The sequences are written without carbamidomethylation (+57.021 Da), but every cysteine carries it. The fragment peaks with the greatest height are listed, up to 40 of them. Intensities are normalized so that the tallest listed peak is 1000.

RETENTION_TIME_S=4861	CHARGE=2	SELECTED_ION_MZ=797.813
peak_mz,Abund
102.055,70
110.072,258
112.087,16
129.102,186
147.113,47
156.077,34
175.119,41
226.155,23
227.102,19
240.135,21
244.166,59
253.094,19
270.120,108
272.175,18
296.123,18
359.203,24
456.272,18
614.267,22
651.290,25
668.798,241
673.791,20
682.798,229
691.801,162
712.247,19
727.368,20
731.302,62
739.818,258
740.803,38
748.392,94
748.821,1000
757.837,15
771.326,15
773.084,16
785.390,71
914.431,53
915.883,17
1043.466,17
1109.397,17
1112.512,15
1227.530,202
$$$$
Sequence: WLREAEEES[Phospho]DHN
Probability correct: 99%
Runners-up: none close
Modified residues: phosphorylation on S9 | Chemical formula: C63H92N19O28P | Intensity explained: 59% | Bonds covered: 5 of 11 | Protein match: Eukaryotic translation initiation factor 4 gamma 1 (EIF4G1, Q04637) | Residues: 1588-1599 | Organism: Homo sapiens | Measured neutral mass: 1593.611 Da
Labelled peaks: precursor-H3PO4(2+) = 748.821, H immonium = 110.072, b11-H3PO4(2+) = 682.798, b10-H3PO4 = 1227.530, y2 = 270.120, b6 = 785.390, E immonium = 102.055, b7 = 914.431, b10-H3PO4(2+) = 614.267, y6-H3PO4 = 712.247, y2-NH3 = 253.094, b3 = 456.272, a2 = 272.175, b8 = 1043.466, R-NH3 immonium = 112.087, b9-H3PO4 = 1112.512

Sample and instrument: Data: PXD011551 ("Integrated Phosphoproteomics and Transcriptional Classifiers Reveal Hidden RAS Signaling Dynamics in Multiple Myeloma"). Sample origin: Homo sapiens. Recorded for this sample: health: multiple myeloma; strain: MM.1S; extract: phosphopeptide enrichment (Fe3+-IMAC). Cleaved with trypsin. These are HCD spectra acquired on Q Exactive Plus.